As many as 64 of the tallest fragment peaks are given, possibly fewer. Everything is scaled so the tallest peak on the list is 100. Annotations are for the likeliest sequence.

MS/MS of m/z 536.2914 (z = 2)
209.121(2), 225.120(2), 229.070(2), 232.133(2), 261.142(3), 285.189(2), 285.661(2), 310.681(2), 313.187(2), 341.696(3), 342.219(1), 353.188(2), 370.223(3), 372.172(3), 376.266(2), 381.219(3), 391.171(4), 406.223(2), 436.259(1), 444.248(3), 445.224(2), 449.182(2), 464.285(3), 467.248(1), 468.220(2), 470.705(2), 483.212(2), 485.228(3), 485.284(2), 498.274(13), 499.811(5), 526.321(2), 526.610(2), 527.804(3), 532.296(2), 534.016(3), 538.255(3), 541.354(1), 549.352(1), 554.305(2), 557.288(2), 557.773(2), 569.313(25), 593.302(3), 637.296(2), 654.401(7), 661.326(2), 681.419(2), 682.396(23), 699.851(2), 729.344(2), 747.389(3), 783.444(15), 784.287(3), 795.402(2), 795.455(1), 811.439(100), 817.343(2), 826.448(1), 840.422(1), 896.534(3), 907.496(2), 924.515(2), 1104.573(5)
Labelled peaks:
261.142	y2
370.223	b3
498.274	b4
569.313	b5
682.396	b6
341.696	b6^2+
811.439	b7
406.223	b7^2+
924.515	b8
372.172	y3-H2O
353.188	b3-NH3
907.496	b8-NH3
342.219	a3
654.401	a6
783.444	a7
313.187	int(QAL)
Best hit: RNVQALEIE 0.99
Mods: none; Chemical formula: C45H78N14O16; Intensity explained: 66%; Cleavages seen: 6 of 8; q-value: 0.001; Precursor neutral mass: 1070.568 Da

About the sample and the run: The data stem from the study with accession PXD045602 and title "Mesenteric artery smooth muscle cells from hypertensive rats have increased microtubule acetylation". Species: Rattus norvegicus. Recorded for this sample: material: mesenteric artery; extract: anti-acetylated tubulin immunoprecipitation, trypsin and Glu-C digest. Digestion: trypsin. Instrument: timsTOF Pro. The peak lists were processed by MaxQuant, which moves fragments of known charge to their 1+ m/z.